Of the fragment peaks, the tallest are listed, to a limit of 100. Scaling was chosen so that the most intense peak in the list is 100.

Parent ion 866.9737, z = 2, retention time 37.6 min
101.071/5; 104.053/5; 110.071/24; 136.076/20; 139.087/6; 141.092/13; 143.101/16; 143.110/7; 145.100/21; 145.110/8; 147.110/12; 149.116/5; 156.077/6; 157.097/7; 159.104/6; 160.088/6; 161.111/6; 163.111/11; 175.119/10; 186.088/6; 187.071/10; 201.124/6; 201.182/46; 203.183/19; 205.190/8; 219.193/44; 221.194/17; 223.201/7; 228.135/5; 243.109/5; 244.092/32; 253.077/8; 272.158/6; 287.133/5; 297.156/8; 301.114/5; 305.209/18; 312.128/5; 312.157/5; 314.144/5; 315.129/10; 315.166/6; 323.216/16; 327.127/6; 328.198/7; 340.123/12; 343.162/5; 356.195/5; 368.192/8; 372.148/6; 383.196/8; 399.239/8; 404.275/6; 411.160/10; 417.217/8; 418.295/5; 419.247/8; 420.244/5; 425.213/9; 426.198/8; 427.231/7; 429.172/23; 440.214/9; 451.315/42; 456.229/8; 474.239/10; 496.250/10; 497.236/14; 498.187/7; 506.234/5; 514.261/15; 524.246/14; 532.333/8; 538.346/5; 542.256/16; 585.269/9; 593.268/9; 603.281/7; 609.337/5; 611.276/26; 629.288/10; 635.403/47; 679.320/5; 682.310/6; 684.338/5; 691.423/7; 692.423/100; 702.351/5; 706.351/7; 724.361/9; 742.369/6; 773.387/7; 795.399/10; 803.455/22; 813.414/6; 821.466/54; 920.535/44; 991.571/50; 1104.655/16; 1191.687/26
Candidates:
- DAGAGGLSLAVEGPSK[iTRAQ8plex] [0.99]
PTMs: an iTRAQ 8-plex tag on K16
Formula: C67[13C]7H125N20[15N]O26
Error: +1.1 ppm
Explained intensity: 50%
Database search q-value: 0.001
Organism: Penaeus vannamei
Precursor neutral mass: 1731.933 Da
Labelled peaks: GAG internal = 186.088; b2 = 187.071; LS internal = 201.124; GGL internal = 228.135; GAGG internal = 243.109; b3 = 244.092; SLA internal = 272.158; a4 = 287.133; b4 = 315.129; GGLS internal = 315.166; b5 = 372.148; b6-H2O = 411.160; b6 = 429.172; y1 = 451.315; a7 = 514.261; b7-H2O = 524.246; y2 = 538.346; b7 = 542.256; b8-H2O = 611.276; b8 = 629.288; y3 = 635.403; y4 = 692.423; b9-H2O = 724.361; b9 = 742.369; b10-H2O = 795.399; y5-H2O = 803.455; b10 = 813.414; y5 = 821.466; y6 = 920.535; y7 = 991.571; y8 = 1104.655; y9 = 1191.687

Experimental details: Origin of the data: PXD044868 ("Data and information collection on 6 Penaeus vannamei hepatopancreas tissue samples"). The sample was taken from Penaeus vannamei. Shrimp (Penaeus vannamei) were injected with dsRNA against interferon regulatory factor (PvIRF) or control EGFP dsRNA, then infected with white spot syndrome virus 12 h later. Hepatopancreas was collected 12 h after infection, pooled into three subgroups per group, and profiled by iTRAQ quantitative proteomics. The sample: material: hepatopancreas; treatment: white spot syndrome virus infection; time: 12 h post infection. The digesting enzyme was trypsin. Measurements were performed with Q Exactive HF as the instrument.